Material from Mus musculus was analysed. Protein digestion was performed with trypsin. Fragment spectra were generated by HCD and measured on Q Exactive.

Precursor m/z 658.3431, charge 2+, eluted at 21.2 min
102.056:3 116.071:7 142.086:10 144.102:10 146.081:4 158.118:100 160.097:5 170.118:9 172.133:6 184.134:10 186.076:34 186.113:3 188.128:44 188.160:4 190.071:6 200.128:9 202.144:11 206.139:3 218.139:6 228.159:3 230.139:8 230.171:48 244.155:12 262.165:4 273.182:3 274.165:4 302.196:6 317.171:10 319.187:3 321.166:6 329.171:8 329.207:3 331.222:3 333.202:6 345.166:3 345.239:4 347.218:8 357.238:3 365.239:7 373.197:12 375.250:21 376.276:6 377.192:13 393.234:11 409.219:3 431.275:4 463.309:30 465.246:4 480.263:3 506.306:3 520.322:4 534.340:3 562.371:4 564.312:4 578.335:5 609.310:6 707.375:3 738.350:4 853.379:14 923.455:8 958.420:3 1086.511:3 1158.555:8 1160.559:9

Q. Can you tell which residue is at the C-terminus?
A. Lysine (K)

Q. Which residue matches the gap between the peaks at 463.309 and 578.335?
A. The separation is 115.026, consistent with aspartate (D) at residue mass 115.027.

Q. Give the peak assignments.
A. y(1) (376.276), y(2) (463.309), y(3) (578.335), y(4) (707.375), y(6) (923.455), b(1) (393.234), b(2) (480.263), b(3) (609.310), b(4) (738.350), b(5) (853.379), a(1) (365.239), Imm-E (102.056), intact tag (230.171)

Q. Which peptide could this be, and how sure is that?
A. [+229.1629]-YSEEDSK[+229.1629], confident, 99%

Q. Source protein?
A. Acetyl-CoA carboxylase 2 (Acacb, E9Q4Z2), residues 1397 to 1403.

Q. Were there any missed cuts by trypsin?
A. None were missed.